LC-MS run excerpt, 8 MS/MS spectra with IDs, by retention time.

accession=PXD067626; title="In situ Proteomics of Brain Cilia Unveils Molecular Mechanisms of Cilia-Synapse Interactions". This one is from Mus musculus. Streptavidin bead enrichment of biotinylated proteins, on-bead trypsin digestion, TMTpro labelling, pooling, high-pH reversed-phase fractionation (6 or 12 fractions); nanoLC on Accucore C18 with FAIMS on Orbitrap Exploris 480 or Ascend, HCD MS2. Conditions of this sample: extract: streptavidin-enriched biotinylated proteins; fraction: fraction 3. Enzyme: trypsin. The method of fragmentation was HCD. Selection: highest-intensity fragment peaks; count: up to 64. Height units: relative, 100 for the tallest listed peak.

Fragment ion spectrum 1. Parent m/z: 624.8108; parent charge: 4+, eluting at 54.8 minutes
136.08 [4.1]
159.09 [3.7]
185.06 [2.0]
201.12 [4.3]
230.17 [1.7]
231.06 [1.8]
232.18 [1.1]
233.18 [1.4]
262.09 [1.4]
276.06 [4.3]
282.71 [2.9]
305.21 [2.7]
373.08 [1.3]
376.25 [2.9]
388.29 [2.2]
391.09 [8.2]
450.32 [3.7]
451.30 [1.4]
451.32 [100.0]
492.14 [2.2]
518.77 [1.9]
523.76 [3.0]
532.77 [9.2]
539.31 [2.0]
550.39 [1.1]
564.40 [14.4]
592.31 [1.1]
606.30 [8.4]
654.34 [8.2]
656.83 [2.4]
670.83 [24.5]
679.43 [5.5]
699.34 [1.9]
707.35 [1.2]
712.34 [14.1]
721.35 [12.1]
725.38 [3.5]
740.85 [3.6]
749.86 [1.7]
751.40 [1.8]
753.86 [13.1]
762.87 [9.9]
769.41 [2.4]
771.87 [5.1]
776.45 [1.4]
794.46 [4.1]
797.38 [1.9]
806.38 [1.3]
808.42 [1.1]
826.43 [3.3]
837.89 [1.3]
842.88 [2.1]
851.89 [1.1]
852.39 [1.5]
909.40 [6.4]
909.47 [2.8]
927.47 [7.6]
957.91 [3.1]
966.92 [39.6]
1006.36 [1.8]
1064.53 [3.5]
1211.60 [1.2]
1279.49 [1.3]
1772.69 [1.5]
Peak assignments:
- 451.32: y1
- 564.40: y2
- 282.71: y2++
- 679.43: y3
- 794.46: y4
- 376.25: b1
- 539.31: b2
- 654.34: b3
- 725.38: b4
- 826.43: b5
- 927.47: b6
- 1064.53: b7
- 532.77: b7++
- 1211.60: b8
- 606.30: b8++
- 670.83: b9++
- 721.35: b10++
- 771.87: b11++
- 851.89: b12++
- 909.40: b13++
- 966.92: b14++
- 776.45: y4-H2O
- 808.42: b5-H2O
- 909.47: b6-H2O
- 523.76: b7-H2O++
- 712.34: b10-H2O++
- 762.87: b11-H2O++
- 842.88: b12-H2O++
- 957.91: b14-H2O++
- 231.06: DD internal
- 262.09: TC(cam) internal
- 276.06: C(cam)D internal
- 391.09: C(cam)DD internal
- 492.14: TC(cam)DD internal
- 136.08: imm. Y
- 305.21: intact tag
- 852.39: b12++ isotope
Putative peptide: (tmtpro)-AYDATTHFETTC(cam)DDIK(tmtpro)
Conf.: 0.99
PTMs: a TMTpro tag on the N-terminus, carbamidomethylation on C12 and a TMTpro tag on K16
Error: +0.2 ppm
Source protein: Rab GDP dissociation inhibitor beta (Gdi2, Q61598)
Position in protein: 403-418
Stretches of unproven order: none

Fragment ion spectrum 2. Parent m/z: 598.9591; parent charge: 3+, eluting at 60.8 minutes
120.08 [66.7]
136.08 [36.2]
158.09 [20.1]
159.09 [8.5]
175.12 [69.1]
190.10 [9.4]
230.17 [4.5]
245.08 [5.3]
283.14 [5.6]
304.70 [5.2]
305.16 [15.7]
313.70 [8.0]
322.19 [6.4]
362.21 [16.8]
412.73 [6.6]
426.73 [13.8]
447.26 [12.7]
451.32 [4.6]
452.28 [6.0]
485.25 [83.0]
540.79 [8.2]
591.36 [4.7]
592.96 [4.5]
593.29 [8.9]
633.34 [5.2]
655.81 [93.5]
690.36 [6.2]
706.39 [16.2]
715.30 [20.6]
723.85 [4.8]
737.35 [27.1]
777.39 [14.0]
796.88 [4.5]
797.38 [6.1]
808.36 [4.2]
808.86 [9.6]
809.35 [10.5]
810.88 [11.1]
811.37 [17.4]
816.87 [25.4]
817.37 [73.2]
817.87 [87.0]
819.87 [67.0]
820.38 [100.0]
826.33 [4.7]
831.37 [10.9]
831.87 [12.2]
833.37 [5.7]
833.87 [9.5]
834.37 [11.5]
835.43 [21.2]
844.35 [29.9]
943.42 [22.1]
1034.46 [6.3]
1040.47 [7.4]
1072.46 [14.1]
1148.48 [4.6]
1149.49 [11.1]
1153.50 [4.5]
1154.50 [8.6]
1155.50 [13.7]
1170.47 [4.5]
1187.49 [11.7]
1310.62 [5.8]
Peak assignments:
- 175.12: y1
- 322.19: y2
- 485.25: y3
- 715.30: y5
- 844.35: y6
- 943.42: y7
- 1072.46: y8
- 1187.49: y9
- 452.28: b1
- 304.70: b2++
- 362.21: b3++
- 426.73: b4++
- 540.79: b6++
- 1310.62: b8
- 655.81: b8++
- 737.35: b9++
- 810.88: b10++
- 158.09: y1-NH3
- 305.16: y2-NH3
- 826.33: y6-H2O
- 1170.47: y9-NH3
- 591.36: b2-NH3
- 706.39: b3-NH3
- 835.43: b4-NH3
- 592.96: p-H2O+++
- 245.08: DE internal
- 120.08: imm. F
- 136.08: imm. Y
- 593.29: p-H2O+++ isotope
- 811.37: b10++ isotope
Putative peptide: (tmtpro)-FRDEVEDDYFR
Conf.: 0.99
PTMs: a TMTpro tag on the N-terminus
Error: +0.5 ppm
Stretches of unproven order: none

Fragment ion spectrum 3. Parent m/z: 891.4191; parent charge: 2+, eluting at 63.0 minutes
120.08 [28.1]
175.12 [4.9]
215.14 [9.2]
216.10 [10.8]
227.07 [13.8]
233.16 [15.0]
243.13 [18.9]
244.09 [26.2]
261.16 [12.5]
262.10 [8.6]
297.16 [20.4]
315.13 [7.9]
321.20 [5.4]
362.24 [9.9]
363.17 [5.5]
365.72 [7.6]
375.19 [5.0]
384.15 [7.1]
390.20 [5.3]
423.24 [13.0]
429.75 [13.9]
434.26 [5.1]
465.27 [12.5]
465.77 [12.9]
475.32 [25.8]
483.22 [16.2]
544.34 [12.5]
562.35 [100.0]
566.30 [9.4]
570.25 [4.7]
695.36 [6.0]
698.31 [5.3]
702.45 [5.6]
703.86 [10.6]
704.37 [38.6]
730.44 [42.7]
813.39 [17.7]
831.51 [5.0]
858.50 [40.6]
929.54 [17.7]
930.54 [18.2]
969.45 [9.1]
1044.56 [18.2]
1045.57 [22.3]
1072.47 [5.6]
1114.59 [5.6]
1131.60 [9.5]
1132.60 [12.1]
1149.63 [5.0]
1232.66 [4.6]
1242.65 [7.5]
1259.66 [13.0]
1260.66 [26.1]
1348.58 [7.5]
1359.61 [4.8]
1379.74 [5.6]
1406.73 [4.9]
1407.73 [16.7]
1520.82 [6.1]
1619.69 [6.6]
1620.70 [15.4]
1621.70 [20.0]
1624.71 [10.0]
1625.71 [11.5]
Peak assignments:
- 175.12: y1
- 423.24: y3
- 813.39: y6
- 1072.47: y9
- 1348.58: y11
- 434.26: b1
- 969.45: b6
- 1359.61: b9
- 120.08: imm. F
Putative peptide: (tmtpro)-EFESGDFQDFTR
Conf.: 0.90
PTMs: a TMTpro tag on the N-terminus
Error: +0.4 ppm
Source protein: Synergin gamma (Synrg, Q5SV85)
Position in protein: 971-982
Stretches of unproven order: F2-E3, S4-D6, F7-D9, F10-T11

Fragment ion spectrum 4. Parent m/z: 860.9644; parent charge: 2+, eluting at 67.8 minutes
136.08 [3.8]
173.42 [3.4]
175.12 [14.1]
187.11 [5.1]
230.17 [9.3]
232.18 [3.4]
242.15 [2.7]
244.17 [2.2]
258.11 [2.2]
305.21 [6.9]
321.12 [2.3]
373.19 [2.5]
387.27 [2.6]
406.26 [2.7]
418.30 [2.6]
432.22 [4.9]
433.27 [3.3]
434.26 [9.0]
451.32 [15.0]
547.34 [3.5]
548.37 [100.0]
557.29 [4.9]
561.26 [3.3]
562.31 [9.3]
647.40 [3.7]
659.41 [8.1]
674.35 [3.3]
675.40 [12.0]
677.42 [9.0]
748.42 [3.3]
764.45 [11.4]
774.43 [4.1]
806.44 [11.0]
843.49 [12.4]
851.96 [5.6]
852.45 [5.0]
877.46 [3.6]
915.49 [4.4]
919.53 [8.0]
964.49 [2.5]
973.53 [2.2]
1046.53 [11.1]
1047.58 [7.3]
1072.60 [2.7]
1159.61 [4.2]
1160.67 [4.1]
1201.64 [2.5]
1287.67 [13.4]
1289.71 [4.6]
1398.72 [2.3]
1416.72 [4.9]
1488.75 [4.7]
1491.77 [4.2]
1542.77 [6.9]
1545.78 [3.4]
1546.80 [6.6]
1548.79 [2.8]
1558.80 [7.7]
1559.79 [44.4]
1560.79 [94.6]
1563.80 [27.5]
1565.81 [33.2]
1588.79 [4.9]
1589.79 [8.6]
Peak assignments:
- 175.12: y1
- 432.22: y3
- 561.26: y4
- 674.35: y5
- 915.49: y7
- 1046.53: y8
- 1159.61: y9
- 1287.67: y10
- 434.26: b1
- 562.31: b2
- 675.40: b3
- 806.44: b4
- 919.53: b5
- 1047.58: b6
- 1160.67: b7
- 1289.71: b8
- 1546.80: b10
- 406.26: a1
- 647.40: a3
- 851.96: p-H2O++
- 852.45: p-NH3++
- 373.19: QIM internal
- 305.21: intact tag
Putative peptide: (tmtpro)-EQIMLQIEQER
Conf.: 0.99
PTMs: a TMTpro tag on the N-terminus
Error: -0.4 ppm
Source protein: MAP7 domain-containing protein 2 (Map7d2, A2AG50)
Position in protein: 573-583
Stretches of unproven order: Q9-E10

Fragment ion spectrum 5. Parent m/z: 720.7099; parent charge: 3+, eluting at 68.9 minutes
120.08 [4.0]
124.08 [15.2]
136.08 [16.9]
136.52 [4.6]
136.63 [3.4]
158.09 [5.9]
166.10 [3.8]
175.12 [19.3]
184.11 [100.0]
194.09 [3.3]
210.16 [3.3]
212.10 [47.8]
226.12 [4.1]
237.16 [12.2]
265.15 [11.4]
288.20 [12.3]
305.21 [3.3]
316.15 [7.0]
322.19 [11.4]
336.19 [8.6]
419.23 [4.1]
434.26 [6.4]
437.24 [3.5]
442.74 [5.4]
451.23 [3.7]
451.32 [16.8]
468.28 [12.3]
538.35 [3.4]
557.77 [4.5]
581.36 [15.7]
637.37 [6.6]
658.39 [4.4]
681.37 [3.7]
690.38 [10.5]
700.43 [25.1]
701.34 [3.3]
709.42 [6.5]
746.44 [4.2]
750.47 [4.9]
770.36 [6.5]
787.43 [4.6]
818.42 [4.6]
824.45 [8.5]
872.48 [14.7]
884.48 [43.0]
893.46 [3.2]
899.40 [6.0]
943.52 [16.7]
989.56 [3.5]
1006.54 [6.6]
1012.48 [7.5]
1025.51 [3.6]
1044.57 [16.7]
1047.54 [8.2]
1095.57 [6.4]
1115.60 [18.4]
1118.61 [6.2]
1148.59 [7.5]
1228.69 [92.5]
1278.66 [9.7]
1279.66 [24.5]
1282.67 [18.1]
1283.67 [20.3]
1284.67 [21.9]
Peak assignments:
- 175.12: y1
- 288.20: y2
- 658.39: y5
- 787.43: y6
- 884.48: y7
- 442.74: y7++
- 1047.54: y8
- 1148.59: y9
- 468.28: b1
- 581.36: b2
- 709.42: b3
- 824.45: b4
- 158.09: y1-NH3
- 893.46: b5-H2O
- 1095.57: b7-H2O
- 136.08: imm. Y
- 305.21: intact tag
Putative peptide: (tmtpro)-YIQDSTTYPEQELLR
Conf.: 0.99
PTMs: a TMTpro tag on the N-terminus
Error: +0.4 ppm
Source protein: Small G protein signaling modulator 1 (Sgsm1, Q8BPQ7)
Position in protein: 542-556
Stretches of unproven order: S5-T6, Q11-L13

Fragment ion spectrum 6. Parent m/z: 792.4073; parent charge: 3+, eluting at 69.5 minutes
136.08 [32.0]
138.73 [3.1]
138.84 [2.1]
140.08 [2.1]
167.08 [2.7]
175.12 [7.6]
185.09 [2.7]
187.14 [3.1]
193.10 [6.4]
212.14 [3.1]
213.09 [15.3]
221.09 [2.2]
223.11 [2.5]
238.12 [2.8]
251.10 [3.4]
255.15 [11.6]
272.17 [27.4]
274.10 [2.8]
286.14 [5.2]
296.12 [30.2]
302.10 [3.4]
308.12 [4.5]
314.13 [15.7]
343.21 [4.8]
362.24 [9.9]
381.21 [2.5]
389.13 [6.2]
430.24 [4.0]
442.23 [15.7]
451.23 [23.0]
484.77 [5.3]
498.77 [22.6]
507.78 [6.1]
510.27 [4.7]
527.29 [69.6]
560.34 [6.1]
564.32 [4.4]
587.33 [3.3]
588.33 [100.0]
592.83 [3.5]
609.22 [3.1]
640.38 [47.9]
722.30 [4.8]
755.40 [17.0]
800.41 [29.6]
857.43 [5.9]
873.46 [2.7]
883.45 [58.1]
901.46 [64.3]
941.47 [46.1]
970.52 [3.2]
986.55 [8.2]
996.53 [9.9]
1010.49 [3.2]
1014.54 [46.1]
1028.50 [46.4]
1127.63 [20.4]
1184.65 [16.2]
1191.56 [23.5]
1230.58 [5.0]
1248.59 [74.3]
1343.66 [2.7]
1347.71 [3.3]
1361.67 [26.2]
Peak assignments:
- 175.12: y1
- 272.17: y2
- 343.21: y3
- 430.24: y4
- 527.29: y5
- 640.38: y6
- 755.40: y7
- 941.47: y9
- 1028.50: y10
- 1191.56: y11
- 1248.59: y12
- 1361.67: y13
- 362.24: b1
- 588.33: b3
- 800.41: b5
- 901.46: b6
- 1014.54: b7
- 1127.63: b8
- 1184.65: b9
- 1347.71: b10
- 255.15: y2-NH3
- 510.27: y5-NH3
- 1010.49: y10-H2O
- 1230.58: y12-H2O
- 1343.66: y13-H2O
- 883.45: b6-H2O
- 996.53: b7-H2O
- 560.34: a3
- 873.46: a6
- 986.55: a7
- 167.08: PS-H2O internal
- 185.09: PS internal
- 193.10: GY-CO internal
- 213.09: PD internal
- 221.09: GY internal
- 223.11: YS-CO internal
- 251.10: YS internal
- 274.10: SGE internal
- 296.12: PDT-H2O internal
- 302.10: GED internal
- 308.12: GYS internal
- 314.13: PDT internal
- 389.13: SGED internal
- 136.08: imm. Y
Putative peptide: (tmtpro)-GPEPDTIIGYSGEDLPSAPR
Conf.: 0.99
PTMs: a TMTpro tag on the N-terminus
Error: +1.0 ppm
Source protein: Neurofascin (Nfasc, Q810U3)
Position in protein: 810-829
Stretches of unproven order: P2-E3, P4-D5, G12-E13

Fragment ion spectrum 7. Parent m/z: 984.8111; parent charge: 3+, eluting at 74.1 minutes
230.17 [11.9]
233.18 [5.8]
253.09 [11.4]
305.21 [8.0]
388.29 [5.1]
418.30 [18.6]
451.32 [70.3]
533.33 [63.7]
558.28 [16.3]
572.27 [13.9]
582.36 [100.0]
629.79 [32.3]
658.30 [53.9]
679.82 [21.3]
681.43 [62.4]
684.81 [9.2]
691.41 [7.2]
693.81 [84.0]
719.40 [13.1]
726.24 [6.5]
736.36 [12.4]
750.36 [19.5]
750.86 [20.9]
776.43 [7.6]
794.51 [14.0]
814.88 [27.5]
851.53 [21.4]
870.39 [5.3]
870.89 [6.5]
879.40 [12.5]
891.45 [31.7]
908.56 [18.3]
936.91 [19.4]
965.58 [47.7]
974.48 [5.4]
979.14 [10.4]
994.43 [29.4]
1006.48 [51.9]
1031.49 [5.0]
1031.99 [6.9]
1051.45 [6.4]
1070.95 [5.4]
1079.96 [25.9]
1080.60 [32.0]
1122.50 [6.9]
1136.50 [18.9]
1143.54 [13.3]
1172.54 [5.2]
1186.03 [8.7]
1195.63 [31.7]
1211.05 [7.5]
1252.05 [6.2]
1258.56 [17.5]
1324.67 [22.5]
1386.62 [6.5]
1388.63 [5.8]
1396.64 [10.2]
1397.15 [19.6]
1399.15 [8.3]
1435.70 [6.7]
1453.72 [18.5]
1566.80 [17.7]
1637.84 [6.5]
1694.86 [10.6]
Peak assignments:
- 451.32: y1
- 582.36: y2
- 681.43: y3
- 794.51: y4
- 851.53: y5
- 908.56: y6
- 965.58: y7
- 1080.60: y8
- 1195.63: y9
- 1324.67: y10
- 1453.72: y11
- 1566.80: y12
- 1637.84: y13
- 1694.86: y14
- 1031.49: y17++
- 418.30: b1
- 533.33: b2
- 719.40: b3
- 776.43: b4
- 891.45: b5
- 1006.48: b6
- 1143.54: b7
- 572.27: b7++
- 1258.56: b8
- 629.79: b8++
- 658.30: b9++
- 1386.62: b10
- 693.81: b10++
- 750.36: b11++
- 814.88: b12++
- 879.40: b13++
- 936.91: b14++
- 994.43: b15++
- 1051.45: b17++
- 1079.96: b18++
- 1136.50: b19++
- 1186.03: b20++
- 1435.70: y11-H2O
- 684.81: b10-H2O++
- 870.39: b13-H2O++
- 1070.95: b18-H2O++
- 691.41: a3
- 979.14: p-NH3+++
- 253.09: DH internal
- 305.21: intact tag
- 750.86: b11++ isotope
- 870.89: b13-H2O++ isotope
- 1031.99: y17++ isotope
Putative peptide: (tmtpro)-LDWGDDHDGALEEDDGGGLVMK(tmtpro)
Conf.: 0.99
PTMs: a TMTpro tag on the N-terminus and a TMTpro tag on K22
Error: +0.4 ppm
Source protein: DmX-like protein 2 (Dmxl2, Q8BPN8)
Position in protein: 1975-1996
Stretches of unproven order: none

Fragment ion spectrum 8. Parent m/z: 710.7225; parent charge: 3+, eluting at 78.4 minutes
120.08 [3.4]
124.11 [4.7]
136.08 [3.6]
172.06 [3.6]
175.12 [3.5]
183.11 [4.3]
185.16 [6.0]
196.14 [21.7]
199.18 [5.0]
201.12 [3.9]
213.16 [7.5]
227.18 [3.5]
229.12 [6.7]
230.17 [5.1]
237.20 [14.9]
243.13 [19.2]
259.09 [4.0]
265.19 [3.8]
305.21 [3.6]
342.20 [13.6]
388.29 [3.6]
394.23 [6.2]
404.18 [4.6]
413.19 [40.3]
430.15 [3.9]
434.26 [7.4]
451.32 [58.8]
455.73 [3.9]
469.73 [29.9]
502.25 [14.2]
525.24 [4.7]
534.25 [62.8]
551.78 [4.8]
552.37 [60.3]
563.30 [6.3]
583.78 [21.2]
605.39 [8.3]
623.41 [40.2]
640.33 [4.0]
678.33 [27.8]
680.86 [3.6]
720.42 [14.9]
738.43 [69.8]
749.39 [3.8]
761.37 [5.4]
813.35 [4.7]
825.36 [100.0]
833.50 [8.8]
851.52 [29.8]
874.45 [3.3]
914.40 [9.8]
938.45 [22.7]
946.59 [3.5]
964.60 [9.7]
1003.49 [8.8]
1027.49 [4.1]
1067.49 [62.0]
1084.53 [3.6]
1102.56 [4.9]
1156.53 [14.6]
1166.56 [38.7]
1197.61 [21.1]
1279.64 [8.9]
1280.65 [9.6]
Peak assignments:
- 451.32: y1
- 552.37: y2
- 623.41: y3
- 738.43: y4
- 851.52: y5
- 964.60: y6
- 434.26: b1
- 563.30: b2
- 678.33: b3
- 825.36: b4
- 938.45: b5
- 1067.49: b6
- 1166.56: b7
- 1279.64: b8
- 605.39: y3-H2O
- 720.42: y4-H2O
- 833.50: y5-H2O
- 946.59: y6-H2O
- 761.37: b4-CH4SO
- 874.45: b5-CH4SO
- 1003.49: b6-CH4SO
- 1102.56: b7-CH4SO
- 185.16: VL-CO internal
- 199.18: LL-CO internal
- 201.12: EV-CO internal
- 213.16: VL internal
- 227.18: LL internal
- 229.12: EV internal
- 243.13: LE internal
- 342.20: LEV internal
- 305.21: intact tag
- 1280.65: b8 isotope
Putative peptide: (tmtpro)-EEDM(ox)LEVLLDATK(tmtpro)
Conf.: 0.99
PTMs: a TMTpro tag on the N-terminus, oxidation on M4 and a TMTpro tag on K13
Error: +1.6 ppm
Source protein: Tenascin-R (Tnr, Q8BYI9)
Position in protein: 814-826
Stretches of unproven order: none